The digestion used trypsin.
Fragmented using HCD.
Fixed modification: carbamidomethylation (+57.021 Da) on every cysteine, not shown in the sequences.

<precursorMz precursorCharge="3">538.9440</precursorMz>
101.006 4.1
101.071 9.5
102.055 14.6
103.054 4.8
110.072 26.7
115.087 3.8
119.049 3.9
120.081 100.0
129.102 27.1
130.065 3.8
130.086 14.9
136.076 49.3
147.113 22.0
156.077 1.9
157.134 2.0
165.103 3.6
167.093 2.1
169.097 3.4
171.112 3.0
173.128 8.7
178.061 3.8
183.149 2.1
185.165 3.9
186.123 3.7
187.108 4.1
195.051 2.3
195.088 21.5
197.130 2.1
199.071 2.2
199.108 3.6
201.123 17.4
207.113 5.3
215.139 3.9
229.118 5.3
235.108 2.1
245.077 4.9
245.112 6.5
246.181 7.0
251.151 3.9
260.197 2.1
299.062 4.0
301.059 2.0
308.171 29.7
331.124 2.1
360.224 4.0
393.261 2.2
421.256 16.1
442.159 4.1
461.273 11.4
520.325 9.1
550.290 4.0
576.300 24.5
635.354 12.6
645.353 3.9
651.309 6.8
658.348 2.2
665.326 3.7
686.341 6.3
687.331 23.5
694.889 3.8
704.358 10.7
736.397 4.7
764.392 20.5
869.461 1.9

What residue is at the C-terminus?
Lysine, i.e. K.

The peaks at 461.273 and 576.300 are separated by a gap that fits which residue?
The interval measures 115.027 and matches asparagine (N) with deamidation, residue mass 115.027.

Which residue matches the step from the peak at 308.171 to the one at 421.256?
Between the peaks lies a gap of 113.085, matching leucine or isoleucine (L/I), for which the residue mass is 113.084.

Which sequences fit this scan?
GHIIVDEFQN[Deamidated]TNVK
Confidence: 98%
Alternatives: -

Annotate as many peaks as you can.
imm. Q (101.071); imm. E (102.055); imm. H (110.072); imm. F (120.081); y1-H2O (129.102); y1-NH3 (130.086); y1 (147.113); a2 (167.093); b2 (195.088); int. DE (245.077); y2 (246.181); int. HI (251.151); b3 (308.171); int. N[Deamidated]TN (331.124); y3 (360.224); a4 (393.261); b4 (421.256); y4 (461.273); b5 (520.325); y5 (576.300); b6 (635.354); y6-H2O (686.341); y6-NH3 (687.331); y6 (704.358); a7 (736.397); b7 (764.392)

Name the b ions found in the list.
b2, b3, b4, b5, b6 and b7.

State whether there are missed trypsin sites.
There are none.